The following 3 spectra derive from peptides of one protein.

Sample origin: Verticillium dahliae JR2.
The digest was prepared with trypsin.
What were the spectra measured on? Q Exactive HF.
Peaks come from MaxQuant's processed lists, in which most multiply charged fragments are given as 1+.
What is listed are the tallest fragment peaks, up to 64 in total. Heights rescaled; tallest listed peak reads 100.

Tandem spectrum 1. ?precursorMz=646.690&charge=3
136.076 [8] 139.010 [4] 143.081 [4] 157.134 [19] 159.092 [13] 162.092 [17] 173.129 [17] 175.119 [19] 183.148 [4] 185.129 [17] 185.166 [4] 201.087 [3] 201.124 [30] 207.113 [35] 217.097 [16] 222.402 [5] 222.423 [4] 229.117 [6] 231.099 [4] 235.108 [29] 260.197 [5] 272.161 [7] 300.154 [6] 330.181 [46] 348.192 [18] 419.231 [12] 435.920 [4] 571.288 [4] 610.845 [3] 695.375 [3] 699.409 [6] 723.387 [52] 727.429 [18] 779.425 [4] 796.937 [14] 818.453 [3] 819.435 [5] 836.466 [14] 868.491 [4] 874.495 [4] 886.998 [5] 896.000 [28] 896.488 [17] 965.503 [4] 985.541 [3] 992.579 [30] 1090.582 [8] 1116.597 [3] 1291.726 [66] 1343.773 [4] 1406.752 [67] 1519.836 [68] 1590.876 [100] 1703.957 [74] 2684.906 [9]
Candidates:
* FSLAIDAIDRIPSLHNR, probability 0.99
Peak annotations:
y14 1590.876
y15 1703.957
y13 1519.836
y12 1406.752
y11 1291.726
y6 723.387
b3-H2O 330.181
a2 207.113
internal-SL 201.124
y8 992.579
b2 235.108
y16++ 896.000
internal-LA-CO 157.134
y1 175.119
b3 348.192
internal-SL-CO 173.129
internal-LA 185.129
b2-H2O 217.097
y7 836.466
b4 419.231
y9-NH3 1090.582
internal-SLA 272.161
internal-AID 300.154
internal-ID 229.117
y16-H2O++ 886.998
y10++ 610.845

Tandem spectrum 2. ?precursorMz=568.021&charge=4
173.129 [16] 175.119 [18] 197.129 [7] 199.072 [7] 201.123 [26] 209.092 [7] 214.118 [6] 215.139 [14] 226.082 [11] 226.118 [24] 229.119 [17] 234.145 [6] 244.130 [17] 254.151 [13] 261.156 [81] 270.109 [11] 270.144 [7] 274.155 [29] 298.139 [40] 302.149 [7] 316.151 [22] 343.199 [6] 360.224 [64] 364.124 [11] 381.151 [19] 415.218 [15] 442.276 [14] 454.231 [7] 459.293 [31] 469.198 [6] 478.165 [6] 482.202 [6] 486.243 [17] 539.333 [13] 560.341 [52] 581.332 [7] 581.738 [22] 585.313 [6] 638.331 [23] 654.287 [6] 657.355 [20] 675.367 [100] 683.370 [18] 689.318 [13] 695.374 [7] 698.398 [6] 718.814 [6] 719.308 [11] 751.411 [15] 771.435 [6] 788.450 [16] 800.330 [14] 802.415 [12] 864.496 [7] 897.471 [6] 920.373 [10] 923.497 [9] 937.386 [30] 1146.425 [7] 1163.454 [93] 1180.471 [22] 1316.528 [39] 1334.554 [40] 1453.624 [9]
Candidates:
* QDHNGFTHQDPGFLDTVVNK, probability 0.99
Peak annotations:
y6 675.367
b10-NH3 1163.454
y2 261.156
y3 360.224
y5 560.341
b12 1334.554
internal-DTV-H2O 298.139
b12-H2O 1316.528
y4 459.293
b8 937.386
internal-TV 201.123
b10 1180.471
internal-DTV 316.151
b10-H2O++ 581.738
y6-H2O 657.355
b3 381.151
internal-LD 229.119
y2-NH3 244.130
y7 788.450
internal-TV-CO 173.129
internal-DTVV 415.218
b7 800.330
b2-H2O 226.082
internal-DPG 270.109
b3-NH3 364.124
b8-NH3 920.373
internal-PGF 302.149
internal-THQD 482.202
b8++ 469.198
y3-NH3 343.199
b4-NH3 478.165
internal-VN 214.118

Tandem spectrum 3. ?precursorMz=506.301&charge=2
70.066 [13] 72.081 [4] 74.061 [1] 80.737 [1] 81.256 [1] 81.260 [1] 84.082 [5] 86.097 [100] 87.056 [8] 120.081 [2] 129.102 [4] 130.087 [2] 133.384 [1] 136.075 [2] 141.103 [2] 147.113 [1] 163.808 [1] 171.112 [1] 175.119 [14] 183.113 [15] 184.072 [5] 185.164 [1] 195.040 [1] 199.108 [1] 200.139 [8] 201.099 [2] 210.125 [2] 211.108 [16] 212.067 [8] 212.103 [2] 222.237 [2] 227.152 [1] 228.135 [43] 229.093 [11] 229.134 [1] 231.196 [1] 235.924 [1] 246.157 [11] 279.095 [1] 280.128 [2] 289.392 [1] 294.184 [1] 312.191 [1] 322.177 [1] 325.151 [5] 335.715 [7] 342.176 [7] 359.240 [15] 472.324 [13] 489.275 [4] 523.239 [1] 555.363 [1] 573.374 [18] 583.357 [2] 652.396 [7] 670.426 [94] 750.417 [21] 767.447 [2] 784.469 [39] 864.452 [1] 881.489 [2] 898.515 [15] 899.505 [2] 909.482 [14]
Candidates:
* INNPTLLAR, probability 0.99
Peak annotations:
immonium L/I 86.097
y6 670.426
b2 228.135
y7 784.469
y5 573.374
b2-NH3 211.108
y3 359.240
y8 898.515
y1 175.119
y4 472.324
immonium P 70.066
y2 246.157
internal-NN 229.093
a2 200.139
immonium N 87.056
b3 342.176
y6++ 335.715
b3-NH3 325.151
y8-NH3 881.489
y7-NH3 767.447
internal-NP 212.103
b2-H2O 210.125
internal-NN-CO 201.099
internal-PT 199.108
internal-PTL-H2O 294.184
immonium T 74.061
internal-PTL 312.191
y5-H2O 555.363
y2-NH3 229.134
internal-PT-CO 171.112

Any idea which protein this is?
Phosphoketolase (BJF96_g5862, A0A2J8DGH6).

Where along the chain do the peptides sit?
INNPTLLAR (232-240), QDHNGFTHQDPGFLDTVVNK (553-572), FSLAIDAIDRIPSLHNR (760-776).

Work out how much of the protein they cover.
Residue count: 46 covered of 818 total (6%).